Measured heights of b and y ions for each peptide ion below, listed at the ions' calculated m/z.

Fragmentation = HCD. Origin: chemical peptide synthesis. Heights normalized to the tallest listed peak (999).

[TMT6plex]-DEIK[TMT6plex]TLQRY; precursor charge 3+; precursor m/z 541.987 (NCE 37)
-----
182.081 = 110 = y1
338.182 = 100 = y2
345.197 = 410 = b1
466.241 = 90 = y3
472.794 = 909 = b4++
474.240 = 659 = b2
519.319 = 110 = y6++
523.318 = 999 = b5++
575.861 = 200 = y7++
579.325 = 100 = y4
579.860 = 639 = b6++
587.324 = 260 = b3
640.382 = 529 = y8++
643.890 = 789 = b7++
680.373 = 240 = y5
-----

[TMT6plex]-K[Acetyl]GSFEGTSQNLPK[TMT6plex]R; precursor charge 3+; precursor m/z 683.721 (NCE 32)
-----
175.119 = 210 = y1
315.218 = 150 = y3++
371.760 = 90 = y4++
400.276 = 549 = b1
410.724 = 40 = b5++
428.782 = 50 = y5++
457.297 = 100 = b2
489.758 = 100 = b7++
536.327 = 90 = y7++
544.329 = 100 = b3
586.851 = 50 = y8++
615.362 = 799 = y9++
629.430 = 240 = y3
654.325 = 120 = b10++
679.883 = 200 = y10++
691.398 = 230 = b4
710.867 = 130 = b11++
753.417 = 160 = y11++
796.933 = 160 = y12++
820.440 = 400 = b5
825.444 = 999 = y13++
856.557 = 60 = y5
877.462 = 120 = b6
938.022 = 400 = b13++
978.509 = 110 = b7
1065.541 = 100 = b8
1071.647 = 70 = y7
1307.643 = 80 = b10
1420.727 = 80 = b11
-----

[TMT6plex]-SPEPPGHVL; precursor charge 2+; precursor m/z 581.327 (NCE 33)
-----
231.170 = 30 = y2
317.202 = 60 = b1
368.229 = 40 = y3
466.245 = 999 = b7++
515.780 = 210 = b8++
522.303 = 20 = y5
543.298 = 330 = b3
619.356 = 100 = y6
640.350 = 50 = b4
794.425 = 240 = b6
931.484 = 20 = b7
-----

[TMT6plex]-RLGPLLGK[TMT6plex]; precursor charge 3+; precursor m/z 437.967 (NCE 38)
-----
193.639 = 100 = b1++
273.694 = 20 = y3++
278.692 = 90 = b3++
327.218 = 120 = b4++
376.276 = 140 = y1
383.760 = 130 = b5++
386.271 = 50 = b1
433.297 = 999 = y2
440.303 = 60 = b6++
468.813 = 20 = b7++
546.381 = 470 = y3
556.377 = 60 = b3
653.430 = 30 = b4
659.465 = 110 = y4
756.518 = 40 = y5
766.514 = 70 = b5
813.540 = 30 = y6
879.598 = 30 = b6
926.624 = 10 = y7
936.619 = 10 = b7
-----

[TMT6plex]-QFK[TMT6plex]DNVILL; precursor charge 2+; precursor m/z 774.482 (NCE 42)
-----
245.186 = 30 = y2
358.229 = 160 = b1
489.295 = 649 = b4++
505.297 = 60 = b2
546.316 = 999 = b5++
595.850 = 310 = b6++
652.392 = 80 = b7++
977.582 = 30 = b4
1091.625 = 40 = b5
1190.693 = 10 = b6
-----